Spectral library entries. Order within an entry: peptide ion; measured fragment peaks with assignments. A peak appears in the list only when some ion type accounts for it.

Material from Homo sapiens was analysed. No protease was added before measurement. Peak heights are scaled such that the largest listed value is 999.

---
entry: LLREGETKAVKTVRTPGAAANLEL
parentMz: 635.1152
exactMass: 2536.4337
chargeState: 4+
mass_to_charge: [183.112, 186.087, 199.180, 200.139, 201.122, 228.134, 228.169, 230.149, 243.133, 257.123, 261.143, 383.274, 455.260, 464.265, 490.778, 499.783, 549.317, 613.025, 613.364, 660.382, 663.887, 684.061, 698.382, 722.074, 759.769, 781.420, 791.474, 799.430, 919.035, 927.525, 954.552, 970.559, 981.562, 990.070, 998.562, 1017.074, 1025.589, 1074.095, 1082.609, 1097.628]
RelativeIntensity: [66, 118, 59, 102, 43, 56, 44, 51, 744, 50, 54, 51, 55, 95, 255, 312, 212, 69, 278, 702, 49, 637, 258, 999, 92, 61, 55, 155, 57, 195, 191, 62, 79, 278, 128, 61, 461, 86, 787, 120]
annotation: ["TV-H2O internal", "AN internal", "a2", "KA internal", "TV internal", "NL internal", "VK internal", "TK internal", "y2-H2O", "AAN internal", "y2", "b3", "b8-H2O(2+)", "b8(2+)", "b9-H2O(2+)", "b9(2+)", "b10(2+)", "b17(3+)", "b11(2+)", "b19(3+)", "b12(2+)", "b20(3+)", "b6", "b21(3+)", "b22(3+)", "b7-H2O", "b14(2+)", "b7", "b17(2+)", "b8", "b18(2+)", "a9", "b19-NH3(2+)", "b19(2+)", "b9", "b20-NH3(2+)", "b20(2+)", "b21-NH3(2+)", "b21(2+)", "b10"]
How sure: 0.99

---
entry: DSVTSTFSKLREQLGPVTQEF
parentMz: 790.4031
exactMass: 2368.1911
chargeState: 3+
mass_to_charge: [166.087, 175.071, 203.067, 277.119, 284.125, 295.131, 302.136, 359.155, 385.171, 403.183, 405.175, 472.205, 573.253, 772.933, 825.434, 923.487, 940.515, 965.009, 1544.834, 1592.821, 1649.854]
RelativeIntensity: [999, 166, 306, 920, 583, 70, 219, 154, 176, 305, 170, 106, 86, 83, 207, 94, 92, 128, 74, 85, 117]
annotation: ["y1", "a2", "b2", "y2-H2O", "b3-H2O", "y2", "b3", "TQE internal", "b4-H2O", "b4", "y3-H2O", "b5-H2O", "b6-H2O", "y13(2+)", "b15(2+)", "b17(2+)", "y16(2+)", "b18-H2O(2+)", "y13", "b14", "b15"]
How sure: 0.99